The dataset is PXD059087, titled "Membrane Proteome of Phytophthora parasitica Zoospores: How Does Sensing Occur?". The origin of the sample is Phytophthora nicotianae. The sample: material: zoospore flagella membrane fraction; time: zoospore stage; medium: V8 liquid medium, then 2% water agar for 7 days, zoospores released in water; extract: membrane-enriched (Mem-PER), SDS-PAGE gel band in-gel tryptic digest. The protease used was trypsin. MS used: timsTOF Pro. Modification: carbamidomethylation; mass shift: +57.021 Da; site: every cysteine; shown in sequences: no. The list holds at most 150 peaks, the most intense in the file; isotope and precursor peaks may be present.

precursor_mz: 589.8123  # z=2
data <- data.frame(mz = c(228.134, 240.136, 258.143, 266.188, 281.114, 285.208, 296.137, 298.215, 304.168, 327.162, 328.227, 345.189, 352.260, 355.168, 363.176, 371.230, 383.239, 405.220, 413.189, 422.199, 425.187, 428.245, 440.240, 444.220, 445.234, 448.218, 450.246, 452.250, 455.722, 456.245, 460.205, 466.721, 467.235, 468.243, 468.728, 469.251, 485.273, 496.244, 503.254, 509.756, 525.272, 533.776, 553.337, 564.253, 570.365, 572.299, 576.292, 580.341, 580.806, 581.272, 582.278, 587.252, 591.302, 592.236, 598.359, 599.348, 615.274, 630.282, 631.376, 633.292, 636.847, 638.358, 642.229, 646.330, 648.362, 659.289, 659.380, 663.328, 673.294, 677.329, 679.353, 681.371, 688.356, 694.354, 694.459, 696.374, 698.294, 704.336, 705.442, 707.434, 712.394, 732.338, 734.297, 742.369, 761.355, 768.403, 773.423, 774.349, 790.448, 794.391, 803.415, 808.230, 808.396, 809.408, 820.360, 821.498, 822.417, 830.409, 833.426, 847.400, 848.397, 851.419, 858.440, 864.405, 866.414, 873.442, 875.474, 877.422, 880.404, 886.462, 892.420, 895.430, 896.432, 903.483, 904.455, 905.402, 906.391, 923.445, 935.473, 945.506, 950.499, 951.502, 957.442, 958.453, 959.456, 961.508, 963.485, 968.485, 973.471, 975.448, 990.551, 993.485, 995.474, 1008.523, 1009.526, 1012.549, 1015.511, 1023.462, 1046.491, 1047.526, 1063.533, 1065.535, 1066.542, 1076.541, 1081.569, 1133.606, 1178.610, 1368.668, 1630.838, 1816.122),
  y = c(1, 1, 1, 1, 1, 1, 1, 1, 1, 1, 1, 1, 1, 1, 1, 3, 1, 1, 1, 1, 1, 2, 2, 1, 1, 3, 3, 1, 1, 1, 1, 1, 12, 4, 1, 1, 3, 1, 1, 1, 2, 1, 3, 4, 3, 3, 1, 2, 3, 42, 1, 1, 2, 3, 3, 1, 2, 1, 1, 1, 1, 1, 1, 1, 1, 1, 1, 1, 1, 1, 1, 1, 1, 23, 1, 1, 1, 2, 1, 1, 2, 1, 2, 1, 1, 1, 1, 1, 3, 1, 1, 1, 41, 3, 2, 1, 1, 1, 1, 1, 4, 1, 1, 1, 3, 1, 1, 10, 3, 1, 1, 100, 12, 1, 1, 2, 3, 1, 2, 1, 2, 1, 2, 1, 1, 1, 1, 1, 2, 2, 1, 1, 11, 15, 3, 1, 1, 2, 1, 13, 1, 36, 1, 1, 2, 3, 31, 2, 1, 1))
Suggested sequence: LGISNINYER
Confidence: high, 99%
Error: +0.8 ppm
Intensity explained: 61%
Backbone bonds with an ion: 7 of 9
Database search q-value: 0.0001
Source protein: NADH dehydrogenase subunit 11 (nad11, A0A222AK80)
Residues: 331-340
Peak identities: 228.134 internal NI, 266.188 b_3-H2O, 371.230 b_4, 448.218 y_7++, 485.273 b_5, 496.244 y_8-NH3++, 570.365 a_6, 580.341 b_6-H2O, 580.806 prec-H2O++, 581.272 y_4, 582.278 y_4 isotope, 598.359 b_6, 677.329 y_5-NH3, 694.354 y_5, 712.394 b_7, 808.396 y_6, 858.440 b_8-NH3, 877.422 y_7-H2O, 895.430 y_7, 896.432 y_7 isotope, 1008.523 y_8, 1009.526 y_8 isotope, 1047.526 y_9-H2O, 1065.535 y_9, 1066.542 y_9 isotope